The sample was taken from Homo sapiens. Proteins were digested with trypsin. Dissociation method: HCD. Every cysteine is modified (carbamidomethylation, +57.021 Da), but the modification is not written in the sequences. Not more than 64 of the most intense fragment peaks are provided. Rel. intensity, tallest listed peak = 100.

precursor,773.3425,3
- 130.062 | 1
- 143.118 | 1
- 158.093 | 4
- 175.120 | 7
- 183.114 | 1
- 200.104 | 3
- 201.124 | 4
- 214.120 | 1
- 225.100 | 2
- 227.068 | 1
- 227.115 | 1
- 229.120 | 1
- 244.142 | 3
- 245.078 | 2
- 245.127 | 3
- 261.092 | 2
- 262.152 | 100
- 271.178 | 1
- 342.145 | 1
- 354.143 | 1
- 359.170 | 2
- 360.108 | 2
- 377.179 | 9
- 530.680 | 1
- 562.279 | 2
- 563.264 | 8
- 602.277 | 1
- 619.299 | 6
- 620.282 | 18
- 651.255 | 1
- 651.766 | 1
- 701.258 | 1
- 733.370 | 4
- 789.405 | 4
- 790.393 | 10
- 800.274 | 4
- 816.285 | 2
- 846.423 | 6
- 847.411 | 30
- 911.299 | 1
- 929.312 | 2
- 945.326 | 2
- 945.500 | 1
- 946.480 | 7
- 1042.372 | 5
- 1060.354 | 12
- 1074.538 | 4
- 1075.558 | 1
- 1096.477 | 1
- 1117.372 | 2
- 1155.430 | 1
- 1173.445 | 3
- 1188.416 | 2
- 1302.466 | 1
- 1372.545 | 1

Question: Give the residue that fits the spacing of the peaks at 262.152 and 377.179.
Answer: Spacing 115.027 -> asparagine (N) with deamidation, residue mass 115.027.

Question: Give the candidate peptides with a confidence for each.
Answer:
1) MESHSEDEDLAGAVGGLGWN(+0.98)SR, firm, 99%

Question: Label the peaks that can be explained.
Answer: 175.12 = y1; 262.15 = y2; 377.18 = y3; 563.26 = y4; 620.28 = y5; 733.37 = y6; 790.39 = y7; 847.41 = y8; 946.48 = y9; 1074.54 = y11; 261.09 = b2; 701.26 = b6; 816.29 = b7; 945.33 = b8; 1060.35 = b9; 530.68 = b9(2+); 1173.45 = b10; 651.26 = b12(2+); 1372.55 = b13; 158.09 = y1-NH3; 244.14 = y2-H2O; 245.13 = y2-NH3; 359.17 = y3-H2O; 602.28 = y5-H2O; 1155.43 = b10-H2O; 200.10 = internal AGA; 201.12 = internal DL-CO; 214.12 = internal VGG; 225.10 = internal SH; 227.07 = internal ED-H2O; 229.12 = internal DL; 245.08 = internal ED; 354.14 = internal ESH; 360.11 = internal DED

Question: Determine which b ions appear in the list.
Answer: b2, b6, b7, b8, b9, b10, b12 and b13.

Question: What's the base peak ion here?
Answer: The peak at m/z 262.152 is the ion y2, which here means the last 2 residues (SR), charge 1+.

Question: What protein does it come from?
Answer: Protein HEXIM2 (HEXIM2, Q96MH2), residues 49 to 70.